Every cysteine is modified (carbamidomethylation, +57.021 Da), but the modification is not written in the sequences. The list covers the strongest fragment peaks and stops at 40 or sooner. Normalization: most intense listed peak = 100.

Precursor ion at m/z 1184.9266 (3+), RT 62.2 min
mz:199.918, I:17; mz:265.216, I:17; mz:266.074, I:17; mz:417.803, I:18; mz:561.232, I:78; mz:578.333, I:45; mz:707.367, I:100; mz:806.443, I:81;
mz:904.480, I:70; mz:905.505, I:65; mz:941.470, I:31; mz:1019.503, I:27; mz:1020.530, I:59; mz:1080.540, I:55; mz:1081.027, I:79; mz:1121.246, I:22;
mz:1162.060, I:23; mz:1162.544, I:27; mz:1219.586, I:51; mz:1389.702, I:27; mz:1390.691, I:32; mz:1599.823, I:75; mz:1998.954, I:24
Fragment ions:
ion	m/z
int. PGGSFD	561.232
b7+	578.333
b8+	707.367
b9+	806.443
y8+	904.480
b10+	905.505
y9+	1019.503
b11+	1020.530
y21++	1080.540
y22++	1162.060
y11+	1219.586
y13+	1389.702
y15+	1599.823
Ranking:
1. (+26)-VAGGPLGEVVDPLYPGGSFDPLGLAEDPEAFAELK (prob. 40%)
Precursor neutral mass: 3551.758 Da

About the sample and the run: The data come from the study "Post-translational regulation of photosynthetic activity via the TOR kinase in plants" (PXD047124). The biological material was derived from Nicotiana benthamiana. Sample conditions: material: leaf; treatment: biotin labelling; time: 30 min; extract: streptavidin enrichment of biotinylated proteins. The proteins underwent trypsin digestion. Instrument = Q Exactive; fragmentation = HCD.